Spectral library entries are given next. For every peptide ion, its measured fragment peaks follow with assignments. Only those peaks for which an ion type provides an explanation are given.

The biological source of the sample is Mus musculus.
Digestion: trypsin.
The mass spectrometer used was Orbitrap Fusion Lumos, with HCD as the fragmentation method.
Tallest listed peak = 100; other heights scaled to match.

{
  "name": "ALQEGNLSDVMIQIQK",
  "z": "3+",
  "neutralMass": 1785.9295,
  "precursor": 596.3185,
  "mz": [129.10,147.11,157.13,185.13,275.17,388.26,499.29,516.31,578.82,579.31,587.82,613.30,629.41,726.38,760.44,859.52,928.44,974.55,1027.51,1061.57],
  "rel_int": [2,2,3,2,2,3,3,2,3,9,100,4,7,3,10,2,5,5,3,3],
  "ann": ["y1-H2O","y1","a2","b2","y2","y3","y4-NH3","y4","y10-H2O²⁺","y10-NH3²⁺","y10²⁺","b6","y5","b7","y6","y7","b9","y8","b10","y9"]
}
Conf.: 99%

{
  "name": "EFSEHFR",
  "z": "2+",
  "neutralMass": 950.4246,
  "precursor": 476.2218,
  "mz": [110.07,120.08,175.12,217.08,249.12,259.11,277.12,285.65,294.65,322.19,338.17,346.14,411.70,459.25,467.22,588.29,612.24,658.30,675.32,777.31,822.39],
  "rel_int": [10,16,22,6,42,7,8,5,3,35,27,6,20,40,100,19,9,5,90,4,8],
  "ann": ["H immonium","F immonium","y1","int SE","a2","b2-H2O","b2","y4-H2O²⁺","y4²⁺","y2","y5²⁺","b3-H2O","y6²⁺","y3","p-H2O²⁺","y4","b5-H2O","y5-NH3","y5","b6","y6"]
}
Conf.: 99%

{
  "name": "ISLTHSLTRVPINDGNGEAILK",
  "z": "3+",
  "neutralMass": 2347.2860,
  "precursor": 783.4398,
  "mz": [129.10,147.11,201.12,242.19,260.20,296.20,415.25,444.32,505.30,524.32,534.30,552.32,554.83,603.36,620.84,621.34,639.35,659.90,679.04,716.74,716.92,745.75,748.42,774.44,777.44,798.94,801.45,855.49,859.97,888.47,899.00,916.48,953.00,967.53,979.51,980.00,988.52,1018.06,1030.52,1036.55,1045.06,1074.59,1092.59,1101.60,1108.66,1118.11,1240.66],
  "rel_int": [8,16,8,5,29,13,6,10,12,9,8,14,26,6,8,10,15,9,30,31,5,49,7,14,75,23,16,32,6,13,100,6,31,78,6,8,75,34,17,6,44,14,5,13,14,7,24],
  "ann": ["y1-H2O","y1","b2","y2-H2O","y2","b3-H2O","b4","y4","b9²⁺","a5","b5-H2O","b5","b10²⁺","b11²⁺","y12²⁺","b6-H2O","b6","b12²⁺","y19³⁺","y20³⁺","b13²⁺","y21³⁺","y14²⁺","b14²⁺","p-H2O³⁺","y15²⁺","y8","y16²⁺","b16²⁺","b17²⁺","y17²⁺","y9","b18²⁺","y18²⁺","b19-H2O²⁺","b19-NH3²⁺","b19²⁺","y19²⁺","y10","b20-NH3²⁺","b20²⁺","y20²⁺","b21-H2O²⁺","b21²⁺","b10","y21²⁺","y12"]
}
Conf.: 99%